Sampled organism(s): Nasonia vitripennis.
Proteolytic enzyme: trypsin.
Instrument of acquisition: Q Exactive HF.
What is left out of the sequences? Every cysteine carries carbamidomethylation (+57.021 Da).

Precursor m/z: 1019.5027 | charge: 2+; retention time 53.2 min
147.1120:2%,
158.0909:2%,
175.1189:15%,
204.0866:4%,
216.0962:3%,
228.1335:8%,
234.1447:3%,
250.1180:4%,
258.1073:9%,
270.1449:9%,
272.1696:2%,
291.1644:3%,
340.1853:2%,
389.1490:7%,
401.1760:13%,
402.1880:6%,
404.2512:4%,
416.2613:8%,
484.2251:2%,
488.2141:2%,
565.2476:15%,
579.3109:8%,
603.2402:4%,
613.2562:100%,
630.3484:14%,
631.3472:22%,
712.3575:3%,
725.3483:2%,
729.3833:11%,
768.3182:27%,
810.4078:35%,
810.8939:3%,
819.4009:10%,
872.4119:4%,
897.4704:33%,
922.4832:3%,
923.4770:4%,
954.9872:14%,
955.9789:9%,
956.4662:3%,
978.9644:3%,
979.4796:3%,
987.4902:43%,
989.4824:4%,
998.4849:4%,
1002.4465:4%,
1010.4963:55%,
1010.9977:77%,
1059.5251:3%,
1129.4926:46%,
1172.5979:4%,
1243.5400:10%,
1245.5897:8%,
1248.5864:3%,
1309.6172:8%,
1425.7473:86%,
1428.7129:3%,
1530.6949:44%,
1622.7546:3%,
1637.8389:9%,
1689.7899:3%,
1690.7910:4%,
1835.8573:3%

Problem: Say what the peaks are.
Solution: 175.12 y1; 416.26 y3; 729.38 y6; 1059.53 y9; 1172.60 y10; 1425.75 y13; 1637.84 y15; 897.47 y16²⁺; 954.99 y17²⁺; 401.18 b3; 613.26 b5; 979.48 b9; 1309.62 b12; 1622.75 b15; 158.09 y1-NH3; 712.36 y6-NH3; 810.41 y15-H2O²⁺; 810.89 y15-NH3²⁺; 1010.50 prec-H2O²⁺; 1011.00 prec-NH3²⁺; 258.11 internal EQ; 579.31 internal PDGPVL

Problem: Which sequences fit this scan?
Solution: EDRPDGPVLQAMPSEQIR [0.99]